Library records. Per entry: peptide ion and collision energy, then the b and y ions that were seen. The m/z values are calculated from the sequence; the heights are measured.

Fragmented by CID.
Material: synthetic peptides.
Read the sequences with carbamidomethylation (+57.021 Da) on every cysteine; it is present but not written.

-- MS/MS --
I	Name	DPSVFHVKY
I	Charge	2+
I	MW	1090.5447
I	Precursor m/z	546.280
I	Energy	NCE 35
mz:182.081; I:2; id:y1
mz:213.087; I:1; id:b2
mz:300.119; I:2; id:b3
mz:310.176; I:7; id:y2
mz:399.187; I:3; id:b4
mz:409.245; I:3; id:y3
mz:440.240; I:7; id:y7²⁺
mz:455.743; I:14; id:b8²⁺
mz:488.766; I:100; id:y8²⁺
mz:683.315; I:3; id:b6
mz:693.372; I:13; id:y5
mz:782.383; I:7; id:b7
mz:792.440; I:4; id:y6
mz:879.472; I:4; id:y7
mz:910.478; I:3; id:b8

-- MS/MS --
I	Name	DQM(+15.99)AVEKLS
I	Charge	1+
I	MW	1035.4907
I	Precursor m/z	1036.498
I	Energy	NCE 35
mz:347.229; I:2; id:y3
mz:391.128; I:4; id:b3
mz:462.165; I:10; id:b4
mz:476.271; I:5; id:y4
mz:561.234; I:16; id:b5
mz:575.340; I:4; id:y5
mz:646.377; I:3; id:y6
mz:690.276; I:18; id:b6
mz:793.412; I:3; id:y7
mz:818.371; I:8; id:b7
mz:921.471; I:21; id:y8
mz:931.455; I:100; id:b8

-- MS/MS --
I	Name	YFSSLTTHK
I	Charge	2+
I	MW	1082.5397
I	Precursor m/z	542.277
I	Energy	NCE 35
mz:284.172; I:5; id:y2
mz:311.139; I:21; id:b2
mz:385.219; I:4; id:y3
mz:387.211; I:7; id:y7²⁺
mz:398.171; I:6; id:b3
mz:460.745; I:9; id:y8²⁺
mz:486.267; I:12; id:y4
mz:598.287; I:1; id:b5
mz:599.351; I:6; id:y5
mz:686.383; I:13; id:y6
mz:773.415; I:100; id:y7
mz:920.484; I:6; id:y8
mz:937.441; I:5; id:b8

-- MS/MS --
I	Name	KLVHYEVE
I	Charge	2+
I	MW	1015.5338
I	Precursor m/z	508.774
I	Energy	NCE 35
mz:148.060; I:6; id:y1
mz:242.186; I:1; id:b2
mz:247.129; I:18; id:y2
mz:341.255; I:7; id:b3
mz:376.171; I:2; id:y3
mz:385.713; I:15; id:b6²⁺
mz:435.248; I:100; id:b7²⁺
mz:444.727; I:1; id:y7²⁺
mz:478.314; I:21; id:b4
mz:539.235; I:8; id:y4
mz:641.377; I:9; id:b5
mz:676.294; I:16; id:y5
mz:770.420; I:27; id:b6
mz:775.362; I:5; id:y6
mz:869.488; I:26; id:b7
mz:888.446; I:6; id:y7

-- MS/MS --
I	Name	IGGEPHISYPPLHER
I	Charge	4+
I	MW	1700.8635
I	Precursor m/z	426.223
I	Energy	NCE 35
mz:171.113; I:1; id:b2
mz:357.177; I:4; id:b4
mz:374.709; I:4; id:y6²⁺
mz:441.220; I:2; id:y3
mz:449.239; I:42; id:y11³⁺
mz:477.738; I:1; id:b9²⁺
mz:499.756; I:2; id:y8²⁺
mz:511.260; I:22; id:y13³⁺
mz:530.267; I:100; id:y14³⁺
mz:556.298; I:3; id:y9²⁺
mz:651.357; I:2; id:y5
mz:673.354; I:2; id:y11²⁺

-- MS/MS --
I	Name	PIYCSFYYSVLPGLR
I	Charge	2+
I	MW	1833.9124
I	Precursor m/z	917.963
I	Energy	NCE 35
mz:288.203; I:2; id:y2
mz:345.224; I:3; id:y3
mz:371.235; I:2; id:y7²⁺
mz:374.207; I:6; id:b3
mz:442.277; I:100; id:y4
mz:534.238; I:9; id:b4
mz:555.361; I:60; id:y5
mz:607.832; I:1; id:y10²⁺
mz:621.270; I:6; id:b5
mz:651.348; I:5; id:y11²⁺
mz:654.430; I:18; id:y6
mz:731.363; I:5; id:y12²⁺
mz:741.462; I:55; id:y7
mz:768.339; I:12; id:b6
mz:812.895; I:11; id:y13²⁺
mz:869.437; I:6; id:y14²⁺
mz:904.525; I:58; id:y8
mz:931.402; I:15; id:b7
mz:1067.588; I:47; id:y9
mz:1094.465; I:24; id:b8
mz:1181.497; I:10; id:b9
mz:1214.657; I:18; id:y10
mz:1280.566; I:9; id:b10
mz:1301.689; I:23; id:y11
mz:1393.650; I:46; id:b11
mz:1461.719; I:21; id:y12
mz:1490.702; I:3; id:b12
mz:1624.783; I:19; id:y13
mz:1660.808; I:6; id:b14
mz:1737.867; I:2; id:y14

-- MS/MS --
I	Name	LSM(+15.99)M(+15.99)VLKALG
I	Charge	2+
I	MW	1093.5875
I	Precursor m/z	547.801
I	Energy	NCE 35
mz:189.123; I:3; id:y2
mz:201.123; I:2; id:b2
mz:388.255; I:8; id:y4
mz:418.224; I:6; id:b7²⁺
mz:447.743; I:11; id:y8²⁺
mz:453.743; I:100; id:b8²⁺
mz:491.259; I:6; id:y9²⁺
mz:495.194; I:4; id:b4
mz:501.340; I:14; id:y5
mz:510.285; I:80; id:b9²⁺
mz:594.263; I:9; id:b5
mz:600.408; I:2; id:y6
mz:707.347; I:17; id:b6
mz:747.443; I:4; id:y7
mz:835.442; I:5; id:b7
mz:894.479; I:1; id:y8
mz:906.479; I:39; id:b8

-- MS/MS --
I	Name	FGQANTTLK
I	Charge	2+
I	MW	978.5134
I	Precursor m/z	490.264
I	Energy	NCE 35
mz:147.113; I:4; id:y1
mz:205.097; I:19; id:b2
mz:260.197; I:7; id:y2
mz:333.156; I:28; id:b3
mz:361.245; I:15; id:y3
mz:388.219; I:37; id:y7²⁺
mz:404.193; I:14; id:b4
mz:462.292; I:38; id:y4
mz:518.236; I:4; id:b5
mz:576.335; I:40; id:y5
mz:619.283; I:2; id:b6
mz:647.372; I:100; id:y6
mz:720.331; I:2; id:b7
mz:775.431; I:30; id:y7
mz:832.452; I:31; id:y8
mz:833.415; I:17; id:b8

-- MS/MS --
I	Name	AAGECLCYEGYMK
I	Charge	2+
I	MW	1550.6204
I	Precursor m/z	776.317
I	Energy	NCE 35
mz:278.153; I:11; id:y2
mz:329.146; I:10; id:b4
mz:441.217; I:8; id:y3
mz:475.691; I:1; id:y7²⁺
mz:489.176; I:7; id:b5
mz:498.238; I:42; id:y4
mz:602.260; I:17; id:b6
mz:612.248; I:23; id:y9²⁺
mz:627.281; I:27; id:y5
mz:676.770; I:5; id:y10²⁺
mz:705.280; I:44; id:y11²⁺
mz:740.799; I:28; id:y12²⁺
mz:762.291; I:13; id:b7
mz:790.344; I:49; id:y6
mz:925.354; I:11; id:b8
mz:950.375; I:100; id:y7
mz:1054.397; I:22; id:b9
mz:1063.459; I:52; id:y8
mz:1111.418; I:8; id:b10
mz:1223.489; I:66; id:y9
mz:1274.482; I:16; id:b11
mz:1352.532; I:2; id:y10
mz:1405.522; I:14; id:b12
mz:1409.553; I:11; id:y11

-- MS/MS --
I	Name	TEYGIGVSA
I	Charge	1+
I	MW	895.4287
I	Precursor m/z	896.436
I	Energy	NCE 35
mz:446.261; I:5; id:y5
mz:451.182; I:4; id:b4
mz:503.282; I:16; id:y6
mz:564.266; I:21; id:b5
mz:621.288; I:8; id:b6
mz:666.346; I:43; id:y7
mz:720.356; I:100; id:b7
mz:807.388; I:51; id:b8

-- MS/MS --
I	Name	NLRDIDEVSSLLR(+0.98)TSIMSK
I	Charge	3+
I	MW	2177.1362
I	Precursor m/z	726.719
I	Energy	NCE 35
mz:228.134; I:1; id:b2
mz:234.145; I:19; id:y2
mz:365.185; I:54; id:y3
mz:384.235; I:4; id:b3
mz:412.221; I:3; id:y7²⁺
mz:428.712; I:3; id:b7²⁺
mz:468.763; I:7; id:y8²⁺
mz:478.269; I:86; id:y4
mz:499.262; I:1; id:b4
mz:521.762; I:7; id:b9²⁺
mz:525.305; I:5; id:y9²⁺
mz:565.301; I:71; id:y5
mz:568.821; I:8; id:y10²⁺
mz:621.820; I:50; id:b11²⁺
mz:661.871; I:5; id:y12²⁺
mz:666.349; I:81; id:y6
mz:678.362; I:100; id:b12²⁺
mz:756.904; I:24; id:b13²⁺
mz:783.906; I:2; id:y14²⁺
mz:807.428; I:59; id:b14²⁺
mz:823.434; I:48; id:y7
mz:840.448; I:1; id:y15²⁺
mz:850.944; I:49; id:b15²⁺
mz:856.416; I:8; id:b7
mz:897.961; I:6; id:y16²⁺
mz:907.486; I:28; id:b16²⁺
mz:936.518; I:38; id:y8
mz:955.484; I:31; id:b8
mz:973.007; I:95; id:b17²⁺
mz:976.012; I:2; id:y17²⁺
mz:1016.523; I:39; id:b18²⁺
mz:1032.554; I:2; id:y18²⁺
mz:1042.516; I:8; id:b9
mz:1049.602; I:2; id:y9
mz:1129.548; I:7; id:b10
mz:1136.634; I:3; id:y10
mz:1223.666; I:5; id:y11
mz:1242.632; I:14; id:b11
mz:1355.717; I:2; id:b12

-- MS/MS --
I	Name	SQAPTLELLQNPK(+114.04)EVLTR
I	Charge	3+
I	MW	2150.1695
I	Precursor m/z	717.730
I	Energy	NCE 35
mz:216.098; I:61; id:b2
mz:276.167; I:9; id:y2
mz:287.135; I:97; id:b3
mz:384.188; I:3; id:b4
mz:389.251; I:19; id:y3
mz:430.253; I:4; id:y6²⁺
mz:478.780; I:100; id:y7²⁺
mz:485.235; I:3; id:b5
mz:488.319; I:19; id:y4
mz:535.801; I:67; id:y8²⁺
mz:598.320; I:16; id:b6
mz:599.831; I:21; id:y9²⁺
mz:617.362; I:23; id:y5
mz:656.373; I:29; id:y10²⁺
mz:727.362; I:7; id:b7
mz:777.436; I:36; id:y12²⁺
mz:832.436; I:4; id:b14²⁺
mz:833.978; I:11; id:y13²⁺
mz:840.446; I:14; id:b8
mz:859.500; I:6; id:y6
mz:881.970; I:4; id:b15²⁺
mz:884.502; I:23; id:y14²⁺
mz:938.512; I:3; id:b16²⁺
mz:953.530; I:14; id:b9
mz:956.552; I:39; id:y7
mz:989.036; I:6; id:b17²⁺
mz:1070.595; I:29; id:y8
mz:1081.589; I:13; id:b10
mz:1195.632; I:10; id:b11
mz:1198.654; I:11; id:y9
mz:1311.738; I:4; id:y10

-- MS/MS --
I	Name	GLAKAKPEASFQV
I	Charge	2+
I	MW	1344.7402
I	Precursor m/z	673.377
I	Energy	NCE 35
mz:242.150; I:4; id:b3
mz:246.145; I:8; id:y2
mz:285.192; I:1; id:b6²⁺
mz:370.245; I:13; id:b4
mz:393.213; I:6; id:y3
mz:398.240; I:2; id:b8²⁺
mz:433.758; I:3; id:b9²⁺
mz:441.282; I:32; id:b5
mz:453.240; I:3; id:y8²⁺
mz:477.274; I:4; id:b10²⁺
mz:480.245; I:5; id:y4
mz:488.759; I:6; id:y9²⁺
mz:551.282; I:23; id:y5
mz:552.806; I:16; id:y10²⁺
mz:569.377; I:36; id:b6
mz:588.325; I:24; id:y11²⁺
mz:614.838; I:100; id:b12²⁺
mz:644.867; I:11; id:y12²⁺
mz:666.430; I:3; id:b7
mz:680.325; I:3; id:y6
mz:777.378; I:63; id:y7
mz:795.472; I:15; id:b8
mz:866.509; I:29; id:b9
mz:905.473; I:18; id:y8
mz:953.541; I:21; id:b10
mz:976.510; I:41; id:y9
mz:1100.610; I:50; id:b11
mz:1104.605; I:5; id:y10
mz:1175.642; I:3; id:y11